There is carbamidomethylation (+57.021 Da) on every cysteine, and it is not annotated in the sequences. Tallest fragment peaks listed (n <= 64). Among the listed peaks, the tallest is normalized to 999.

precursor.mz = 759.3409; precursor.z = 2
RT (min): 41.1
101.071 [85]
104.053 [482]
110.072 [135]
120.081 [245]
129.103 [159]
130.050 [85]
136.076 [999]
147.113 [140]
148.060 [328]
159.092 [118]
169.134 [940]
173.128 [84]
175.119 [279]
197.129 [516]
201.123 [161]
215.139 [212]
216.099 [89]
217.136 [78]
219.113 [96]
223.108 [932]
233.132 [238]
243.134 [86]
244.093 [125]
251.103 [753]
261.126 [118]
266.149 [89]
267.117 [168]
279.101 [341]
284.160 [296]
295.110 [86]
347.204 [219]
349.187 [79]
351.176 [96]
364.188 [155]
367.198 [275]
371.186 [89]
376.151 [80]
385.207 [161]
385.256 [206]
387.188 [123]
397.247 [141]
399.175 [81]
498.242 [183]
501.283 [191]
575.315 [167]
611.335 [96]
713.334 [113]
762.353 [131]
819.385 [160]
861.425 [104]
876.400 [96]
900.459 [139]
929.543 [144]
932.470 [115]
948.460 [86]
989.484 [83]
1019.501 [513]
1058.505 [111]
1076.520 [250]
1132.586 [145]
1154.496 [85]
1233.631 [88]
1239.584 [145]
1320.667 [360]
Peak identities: 148.060 = y1 | 279.101 = y2 | 1154.496 = y10 | 251.103 = b2 | 364.188 = b3 | 762.353 = b7 | 861.425 = b8 | 948.460 = b9 | 1076.520 = b10 | 1239.584 = b11 | 130.050 = y1-H2O | 1058.505 = b10-H2O | 223.108 = a2 | 351.176 = internal GGHV | 399.175 = internal FGGH | 101.071 = imm. Q | 104.053 = imm. M | 110.072 = imm. H | 120.081 = imm. F | 136.076 = imm. Y
Proposed sequence: SYIFGGHVSQYME
Certainty: firm, 99%
Mods: none
Theoretical neutral mass: 1516.6657 Da
Precursor mass error: +1.0 ppm
Backbone bonds with an ion: 8 of 12
From protein: Large ribosomal subunit protein uL18 (RPL5, P26321)
Species: Saccharomyces cerevisiae
Observed mass: 1516.667 Da

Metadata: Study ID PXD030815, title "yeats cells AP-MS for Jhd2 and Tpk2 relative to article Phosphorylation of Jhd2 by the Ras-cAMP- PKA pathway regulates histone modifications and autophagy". Sample from Saccharomyces cerevisiae. Proteins were cut into peptides with trypsin. Setup: Q Exactive HF, HCD.